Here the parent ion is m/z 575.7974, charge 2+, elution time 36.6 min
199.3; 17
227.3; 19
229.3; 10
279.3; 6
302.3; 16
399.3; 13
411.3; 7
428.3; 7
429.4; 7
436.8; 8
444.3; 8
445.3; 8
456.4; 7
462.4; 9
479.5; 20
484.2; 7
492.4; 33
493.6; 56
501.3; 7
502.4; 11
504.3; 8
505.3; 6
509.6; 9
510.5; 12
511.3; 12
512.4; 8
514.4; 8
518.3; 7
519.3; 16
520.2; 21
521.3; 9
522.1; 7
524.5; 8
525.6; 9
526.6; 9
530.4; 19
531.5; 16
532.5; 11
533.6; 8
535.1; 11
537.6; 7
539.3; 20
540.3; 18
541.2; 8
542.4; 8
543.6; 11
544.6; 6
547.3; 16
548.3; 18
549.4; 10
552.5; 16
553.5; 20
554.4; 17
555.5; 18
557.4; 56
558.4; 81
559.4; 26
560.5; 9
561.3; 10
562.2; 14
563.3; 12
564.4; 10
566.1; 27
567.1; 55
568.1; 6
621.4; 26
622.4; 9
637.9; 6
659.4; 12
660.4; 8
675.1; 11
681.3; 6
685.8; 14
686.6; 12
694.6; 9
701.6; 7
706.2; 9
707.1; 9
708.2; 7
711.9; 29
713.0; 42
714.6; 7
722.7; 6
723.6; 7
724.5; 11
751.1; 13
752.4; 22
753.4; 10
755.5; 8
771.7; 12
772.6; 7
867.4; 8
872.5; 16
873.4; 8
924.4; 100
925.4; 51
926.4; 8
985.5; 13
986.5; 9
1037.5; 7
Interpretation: LLGDMEGRLF - 99%
Formula: C51H83N13O15S | Cleavages seen: 8 of 9 | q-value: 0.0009 | Protein match: DNA damage-binding protein 1 (DDB1, Q16531) | Residues: 272-281 | Taxon: Homo sapiens | Precursor neutral mass: 1149.580 Da
Fragment assignments: [(199.3, "a2"), (227.3, "b2"), (279.3, "y2"), (399.3, "b4"), (492.4, "y4"), (493.6, "b9++"), (519.3, "y9++"), (530.4, "b5"), (567.1, "precursor-H2O++"), (621.4, "y5"), (622.4, "y5 iso1"), (659.4, "b6"), (752.4, "y6"), (753.4, "y6 iso1"), (867.4, "y7"), (872.5, "b8"), (873.4, "b8 iso1"), (924.4, "y8"), (925.4, "y8 iso1"), (985.5, "b9"), (986.5, "b9 iso1"), (1037.5, "y9")]

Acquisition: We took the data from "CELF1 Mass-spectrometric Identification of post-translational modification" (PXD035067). Species sampled: Homo sapiens. Experimental condition: strain: MCF-10A; material: cells, GFP-CELF1 immunoprecipitate gel band; genotype: overexpression of GFP-tagged wild-type CELF1; extract: chymotrypsin digest. Proteins were cut into peptides with chymotrypsin. The peptide ions were fragmented by CID; the mass spectrometer was Orbitrap Fusion Lumos. Fragment tolerance: 0.5 m/z.